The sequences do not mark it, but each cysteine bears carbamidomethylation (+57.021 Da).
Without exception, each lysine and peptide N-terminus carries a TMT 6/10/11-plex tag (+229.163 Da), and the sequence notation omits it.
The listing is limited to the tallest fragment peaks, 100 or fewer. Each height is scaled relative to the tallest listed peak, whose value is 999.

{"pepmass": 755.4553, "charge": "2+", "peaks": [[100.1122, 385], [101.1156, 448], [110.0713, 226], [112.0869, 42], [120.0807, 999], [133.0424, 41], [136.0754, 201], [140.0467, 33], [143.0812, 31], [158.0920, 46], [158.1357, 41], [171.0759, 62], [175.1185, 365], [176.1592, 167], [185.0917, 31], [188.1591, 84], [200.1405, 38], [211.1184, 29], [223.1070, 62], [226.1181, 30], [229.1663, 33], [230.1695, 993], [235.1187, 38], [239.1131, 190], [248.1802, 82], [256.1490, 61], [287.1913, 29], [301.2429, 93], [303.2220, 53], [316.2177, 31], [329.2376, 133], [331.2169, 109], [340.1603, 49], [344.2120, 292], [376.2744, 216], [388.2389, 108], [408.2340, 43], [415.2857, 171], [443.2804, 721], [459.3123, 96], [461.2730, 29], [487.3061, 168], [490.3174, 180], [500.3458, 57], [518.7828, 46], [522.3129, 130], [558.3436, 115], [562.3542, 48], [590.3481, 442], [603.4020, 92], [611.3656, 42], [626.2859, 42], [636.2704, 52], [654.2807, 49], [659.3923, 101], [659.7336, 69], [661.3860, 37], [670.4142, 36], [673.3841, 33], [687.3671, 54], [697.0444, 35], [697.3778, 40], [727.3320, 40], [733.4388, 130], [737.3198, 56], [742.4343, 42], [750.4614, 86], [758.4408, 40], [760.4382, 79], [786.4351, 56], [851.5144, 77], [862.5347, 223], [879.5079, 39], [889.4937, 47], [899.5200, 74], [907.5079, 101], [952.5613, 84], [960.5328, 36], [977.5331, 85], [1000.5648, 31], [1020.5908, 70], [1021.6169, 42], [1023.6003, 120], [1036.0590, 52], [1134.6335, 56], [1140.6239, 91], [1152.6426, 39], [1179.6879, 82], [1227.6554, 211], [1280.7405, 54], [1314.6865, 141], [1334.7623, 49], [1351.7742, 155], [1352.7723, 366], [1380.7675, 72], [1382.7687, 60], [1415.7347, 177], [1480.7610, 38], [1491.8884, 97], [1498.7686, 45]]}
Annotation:
376.27	y1 +K
490.32	y2 +N
603.40	y3 +I
851.51	y5 +TF
952.56	y6 +T
1023.60	y7 +A
1179.69	y9 +GV
590.35	y9^2+
331.22	b1 +T
388.24	b2 +G
487.31	b3 +V
558.34	b4 +A
659.39	b5 +T
760.44	b6 +T
907.51	b7 +F
1020.59	b8 +I
1134.63	b9 +N
733.44	y4-17
742.43	b6-18
889.49	b7-18
303.22	a1
459.31	a3
879.51	a7
120.08	F immonium
230.17	intact tag
Proposed sequence: TGVATTFINK - 99%
Modifications: only the fixed ones
Molecular formula: C63[13C]8H118N14[15N]2O19
Precursor error: -0.5 ppm
Share of listed intensity explained: 38%
Bond coverage: 9 of 9
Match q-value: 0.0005

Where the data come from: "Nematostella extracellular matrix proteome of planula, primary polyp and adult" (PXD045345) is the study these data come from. The sample material stems from Nematostella vectensis. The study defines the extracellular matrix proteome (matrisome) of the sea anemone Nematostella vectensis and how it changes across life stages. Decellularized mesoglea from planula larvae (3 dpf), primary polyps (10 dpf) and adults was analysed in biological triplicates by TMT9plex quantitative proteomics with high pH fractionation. Sample details: material: decellularized mesoglea (extracellular matrix). The peptides result from digestion with trypsin. Acquisition was done on Q Exactive.